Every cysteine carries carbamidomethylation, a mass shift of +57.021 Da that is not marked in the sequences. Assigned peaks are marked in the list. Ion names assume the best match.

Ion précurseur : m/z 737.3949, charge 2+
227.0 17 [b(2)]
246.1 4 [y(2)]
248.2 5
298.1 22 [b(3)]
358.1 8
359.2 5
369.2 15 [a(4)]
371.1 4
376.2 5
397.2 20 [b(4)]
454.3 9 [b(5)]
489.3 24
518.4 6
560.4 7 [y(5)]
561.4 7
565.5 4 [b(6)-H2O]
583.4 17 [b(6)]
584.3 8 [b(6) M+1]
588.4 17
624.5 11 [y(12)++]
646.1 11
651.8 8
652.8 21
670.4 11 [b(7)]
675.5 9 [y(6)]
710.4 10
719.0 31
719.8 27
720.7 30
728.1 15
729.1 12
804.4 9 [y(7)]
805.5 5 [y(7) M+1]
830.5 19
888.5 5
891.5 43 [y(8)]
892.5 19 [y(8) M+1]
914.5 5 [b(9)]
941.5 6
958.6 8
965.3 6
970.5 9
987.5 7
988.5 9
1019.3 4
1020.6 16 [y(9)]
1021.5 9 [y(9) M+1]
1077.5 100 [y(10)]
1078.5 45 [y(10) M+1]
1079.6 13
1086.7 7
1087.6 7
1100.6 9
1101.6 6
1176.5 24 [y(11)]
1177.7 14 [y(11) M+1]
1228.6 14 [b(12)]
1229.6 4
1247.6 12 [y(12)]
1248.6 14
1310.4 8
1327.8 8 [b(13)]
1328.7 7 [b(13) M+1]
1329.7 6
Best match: LLAVGESEDNSLVK
Posterior probability: 0.99
Alternative assignments: none
Modified residues: none
Molecular formula: C63H108N16O24
Monoisotopic mass: 1472.7722 Da
Explained intensity: 55%
Bond coverage: 10 of 13
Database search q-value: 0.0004
Precursor neutral mass: 1472.775 Da
Residues the ladder does not order: N10-L12

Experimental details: This sample is of Populus tremula x Populus alba origin. The study asks whether poplar LYM2 paralogs and PcLYM2-2 splice variants are made as proteins and bind chitin. Leaf protein extracts of soil-grown grey poplar were enriched on chitin magnetic beads, and the pull-downs were separated by SDS-PAGE, digested in-gel and analysed by LC-MS/MS; there is no control group. Sample conditions: strain: INRA 717-1B4; material: leaf; extract: chitin bead affinity pull-down, SDS-PAGE gel slice in-gel tryptic digest. enzyme=trypsin. Instrument for these spectra: LTQ Orbitrap Velos. Fragments were measured at unit resolution, so match them within 0.5 m/z.